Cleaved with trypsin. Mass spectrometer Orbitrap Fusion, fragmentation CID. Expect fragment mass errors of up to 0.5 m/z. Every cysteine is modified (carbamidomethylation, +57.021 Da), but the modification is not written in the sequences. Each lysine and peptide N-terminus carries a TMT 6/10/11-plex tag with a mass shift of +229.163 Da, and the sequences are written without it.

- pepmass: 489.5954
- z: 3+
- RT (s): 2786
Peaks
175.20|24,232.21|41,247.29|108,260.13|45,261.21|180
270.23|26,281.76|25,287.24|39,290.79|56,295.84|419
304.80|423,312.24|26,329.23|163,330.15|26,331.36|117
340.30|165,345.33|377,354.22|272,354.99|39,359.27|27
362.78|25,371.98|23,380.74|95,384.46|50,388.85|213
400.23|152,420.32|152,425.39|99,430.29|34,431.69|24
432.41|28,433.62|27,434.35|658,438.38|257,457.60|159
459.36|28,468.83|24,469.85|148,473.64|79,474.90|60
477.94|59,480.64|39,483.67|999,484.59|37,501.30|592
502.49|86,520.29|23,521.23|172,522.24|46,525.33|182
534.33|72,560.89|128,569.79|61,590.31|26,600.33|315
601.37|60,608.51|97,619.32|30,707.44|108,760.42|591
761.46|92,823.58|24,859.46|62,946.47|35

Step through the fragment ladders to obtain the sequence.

The neutral mass of the precursor (m/z 489.5954, 3+) is 1465.764 Da.

Stepping through the y ions from the C-terminus, beginning from water plus a proton (19.018):
y1 175.20: +156.18 = R
y2 232.21: +57.01 = G
y3 329.23: +97.02 = P
y4 400.23: +71.00 = A
y5 501.30: +101.07 = T
y6 600.33: +99.03 = V
y7 760.42: +160.09 = C(+57.02)
y8 859.46: +99.04 = V
y9 946.47: +87.01 = S
End of the y ladder to MH+: 520.30 = a gap (could be C(+57.02) + M, or Q + Y, after taking off the terminal +229.16, in either order)

b series | from N-terminus | start H+ (1.007):
b1 287.24: +286.23 = G with the terminal +229.16
b3 521.23: +233.99 = a gap (could be A + Y, or F + S, or H + P, or M(+15.99) + S, in either order)
b? 707.44: +186.21 = a gap (could be W, or A + D, or E + G, or S + V, in either order)

Reading, N- to C-terminus: G[233.99 Da]SVCVTAPGR (unresolved stretches are given as masses).

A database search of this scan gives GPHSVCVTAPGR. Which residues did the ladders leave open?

The gap of 233.99 is PH, calculated 234.112.
Calculated mass 1465.766 Da; observed 1465.764 Da.

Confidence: confident, 99%
What each peak is:
175.20: y1
232.21: y2
261.21: b3++
287.24: b1
304.80: b4++
329.23: y3
354.22: b5++
380.74: y7++
400.23: y4
425.39: b6-H2O++
430.29: y8++
434.35: b6++
501.30: y5
502.49: y5 M+1
521.23: b3
522.24: b3 M+1
525.33: b8-H2O++
534.33: b8++
560.89: b9-H2O++
569.79: b9++
590.31: b4-H2O
600.33: y6
601.37: y6 M+1
707.44: b5
760.42: y7
761.46: y7 M+1
859.46: y8
946.47: y9